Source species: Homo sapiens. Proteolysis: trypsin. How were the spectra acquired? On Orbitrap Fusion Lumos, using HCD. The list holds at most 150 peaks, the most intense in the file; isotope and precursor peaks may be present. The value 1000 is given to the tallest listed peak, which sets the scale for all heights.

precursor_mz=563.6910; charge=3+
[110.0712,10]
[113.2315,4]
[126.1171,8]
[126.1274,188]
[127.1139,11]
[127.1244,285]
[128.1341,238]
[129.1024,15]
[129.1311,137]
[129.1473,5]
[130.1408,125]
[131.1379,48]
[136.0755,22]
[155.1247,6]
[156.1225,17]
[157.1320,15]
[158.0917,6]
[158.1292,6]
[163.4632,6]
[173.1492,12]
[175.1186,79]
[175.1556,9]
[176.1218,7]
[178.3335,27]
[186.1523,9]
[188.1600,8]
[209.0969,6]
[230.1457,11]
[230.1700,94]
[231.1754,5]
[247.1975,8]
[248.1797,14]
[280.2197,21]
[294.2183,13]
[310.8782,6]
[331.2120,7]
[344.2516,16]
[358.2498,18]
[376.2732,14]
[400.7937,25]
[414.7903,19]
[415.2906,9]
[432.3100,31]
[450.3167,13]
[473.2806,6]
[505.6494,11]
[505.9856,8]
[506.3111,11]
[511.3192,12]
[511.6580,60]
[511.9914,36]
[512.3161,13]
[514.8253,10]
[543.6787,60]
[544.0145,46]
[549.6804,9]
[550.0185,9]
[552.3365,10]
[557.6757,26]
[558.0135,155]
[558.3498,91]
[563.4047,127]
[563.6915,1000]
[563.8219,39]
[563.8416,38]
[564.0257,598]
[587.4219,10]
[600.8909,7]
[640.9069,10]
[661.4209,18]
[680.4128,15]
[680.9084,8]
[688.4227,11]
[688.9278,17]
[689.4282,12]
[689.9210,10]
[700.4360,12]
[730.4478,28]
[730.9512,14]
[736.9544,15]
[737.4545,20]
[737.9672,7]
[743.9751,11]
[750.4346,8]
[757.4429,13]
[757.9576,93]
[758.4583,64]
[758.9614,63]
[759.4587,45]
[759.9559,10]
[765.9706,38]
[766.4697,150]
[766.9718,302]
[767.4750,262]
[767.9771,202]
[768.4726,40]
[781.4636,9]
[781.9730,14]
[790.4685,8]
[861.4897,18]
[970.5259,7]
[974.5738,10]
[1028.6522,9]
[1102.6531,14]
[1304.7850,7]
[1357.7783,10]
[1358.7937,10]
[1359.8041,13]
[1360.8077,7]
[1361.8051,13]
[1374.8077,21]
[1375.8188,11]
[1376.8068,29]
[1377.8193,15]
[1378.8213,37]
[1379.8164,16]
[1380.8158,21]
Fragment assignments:
p 3+: 563.6915
p 3+ isotope: 564.0257
reporter: 127.1244
reporter: 128.1341
reporter: 126.1274
p-NH3 3+: 558.0135
reporter: 129.1311
reporter: 130.1408
cleaved tag: 230.1700
AEK(tmt) internal: 558.3498
y1: 175.1186
reporter: 131.1379
b3 2+: 414.7903
b2 2+: 358.2498
y3: 661.4209
y5: 861.4897
y7: 1102.6531
b1 2+: 294.2183
b4 2+: 450.3167
b5-NH3 2+: 506.3111
b5 2+: 514.8253
b1: 587.4219
y6: 974.5738
b3 2+ isotope: 415.2906
b5: 1028.6522
y4: 790.4685
reporter: 126.1171
y3 2+: 331.2120
y1 isotope: 176.1218
y1-NH3: 158.0917
cleaved tag isotope: 231.1754
Call: (tmt)-K(tmt)QLAEK(tmt)ER
Estimated probability: 0.99
Formula: C66[13C]12H136N17[15N]3O20
Monoisotopic mass: 1688.0553 Da
Intensity explained: 56%
Backbone bonds with an ion: 6 of 7
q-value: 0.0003
Organism: Homo sapiens